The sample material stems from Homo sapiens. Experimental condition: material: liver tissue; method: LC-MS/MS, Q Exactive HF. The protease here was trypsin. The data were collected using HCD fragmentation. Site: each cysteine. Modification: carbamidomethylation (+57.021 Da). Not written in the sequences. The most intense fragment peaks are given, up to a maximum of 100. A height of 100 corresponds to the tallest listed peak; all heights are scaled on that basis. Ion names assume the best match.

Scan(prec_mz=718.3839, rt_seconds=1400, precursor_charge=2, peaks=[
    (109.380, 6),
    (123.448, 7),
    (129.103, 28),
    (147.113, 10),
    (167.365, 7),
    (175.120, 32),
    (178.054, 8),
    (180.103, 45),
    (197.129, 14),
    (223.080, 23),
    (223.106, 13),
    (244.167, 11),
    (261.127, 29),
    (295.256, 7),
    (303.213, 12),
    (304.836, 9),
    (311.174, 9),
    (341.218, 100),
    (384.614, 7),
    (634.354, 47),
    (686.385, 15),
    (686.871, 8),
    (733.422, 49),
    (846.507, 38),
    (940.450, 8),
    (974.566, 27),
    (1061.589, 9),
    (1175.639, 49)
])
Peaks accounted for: y_1 +R (175.12), y_2 +K (303.21), y_5 +TTE (634.35), y_6 +V (733.42), y_7 +L (846.51), y_8 +Q (974.57), y_9 +S (1061.59), y_10 +N (1175.64), b_2 +LM(ox) (261.13), b_2-CH4SO (197.13), b_3-CH4SO (311.17), prec-CH4SO++ (686.39), internal QLV (341.22)
Best match: LM(ox)NSQLVTTEKR (0.99)
Chemical formula: C59H106N18O21S | Monoisotopic mass: 1434.7501 Da | Share of listed intensity explained: 69% | Bonds covered: 8 of 11 | From protein: Beta-galactoside alpha-2,6-sialyltransferase 1 (ST6GAL1, P15907) | Residues: 231-242 | Species: Homo sapiens | Measured neutral mass: 1434.753 Da